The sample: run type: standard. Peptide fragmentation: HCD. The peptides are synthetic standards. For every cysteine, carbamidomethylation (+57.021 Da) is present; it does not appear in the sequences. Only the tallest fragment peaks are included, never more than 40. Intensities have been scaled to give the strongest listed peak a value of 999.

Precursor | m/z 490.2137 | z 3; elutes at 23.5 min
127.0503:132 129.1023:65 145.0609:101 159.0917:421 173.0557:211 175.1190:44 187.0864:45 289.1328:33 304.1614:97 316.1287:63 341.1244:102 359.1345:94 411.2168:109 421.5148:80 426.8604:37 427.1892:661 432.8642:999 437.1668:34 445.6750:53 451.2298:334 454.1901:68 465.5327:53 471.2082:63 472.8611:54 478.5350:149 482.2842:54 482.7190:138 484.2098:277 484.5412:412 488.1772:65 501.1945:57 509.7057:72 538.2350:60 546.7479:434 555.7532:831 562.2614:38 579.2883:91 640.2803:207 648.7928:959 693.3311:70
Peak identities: 432.86: y9(3+); 648.79: y9(2+); 555.75: y8(2+); 546.75: y8-H2O(2+); 159.09: immonium W; 484.54: parent-NH3(3+); 451.23: y3; 484.21: parent-H2O(3+); 173.06: b2; 640.28: y9-NH3(2+); 482.72: y7-NH3(2+); 411.22: y6(2+); 341.12: b3-H2O; 145.06: a2; 304.16: y2; 359.13: b3; 579.29: y4; 509.71: b8(2+); 693.33: y5; 488.18: b4; 471.21: y10(3+); 316.13: internal-WE; 501.19: b8-NH3(2+); 445.68: b7(2+); 175.12: y1; 562.26: y4-NH3; 437.17: b7-NH3(2+); 289.13: internal-CK
Plausible peptides:
* GDWECKNQFER [0.99]
PTMs: only the fixed ones; Monoisotopic mass: 1467.6201 Da; Explained intensity: 81%; Cleavages seen: 10 of 10; Stretches of unproven order: none